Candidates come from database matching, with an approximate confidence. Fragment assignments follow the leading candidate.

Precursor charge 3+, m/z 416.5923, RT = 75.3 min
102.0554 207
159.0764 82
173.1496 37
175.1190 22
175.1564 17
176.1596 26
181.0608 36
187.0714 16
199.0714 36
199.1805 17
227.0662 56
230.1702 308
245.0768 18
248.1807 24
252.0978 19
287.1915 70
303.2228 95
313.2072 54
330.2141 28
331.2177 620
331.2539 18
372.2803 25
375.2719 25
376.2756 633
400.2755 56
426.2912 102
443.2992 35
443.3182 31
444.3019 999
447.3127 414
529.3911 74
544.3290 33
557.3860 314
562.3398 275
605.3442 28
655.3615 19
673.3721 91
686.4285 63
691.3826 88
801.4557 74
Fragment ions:
102.0554,imm. E
159.0764,int DA-CO
187.0714,int DA
227.0662,int ED-H2O
230.1702,whole tag
245.0768,int ED
303.2228,a1
331.2177,b1
376.2756,y1
426.2912,b2-H2O
444.3019,b2
447.3127,y2
529.3911,a3
544.3290,y3-H2O
557.3860,b3
562.3398,y3
673.3721,y4-H2O
686.4285,b4
691.3826,y4
801.4557,b5
Proposed peptide: (tmt)-TIIEDAK(tmt) (0.99)
Elemental formula: C50[13C]8H100N10[15N]2O17 | Theoretical neutral mass: 1246.7538 Da | Cleavages seen: 6 of 6 | Organism: Mus musculus | Residues whose order the peaks leave open: none

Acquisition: Organism of origin: Mus musculus. Sample conditions: material: heart; mixed conditions: sexes and strains or genotypes in one TMT set; fraction: 3. Peptides were produced with trypsin as the protease. Spectra were recorded on Q Exactive HF using HCD fragmentation.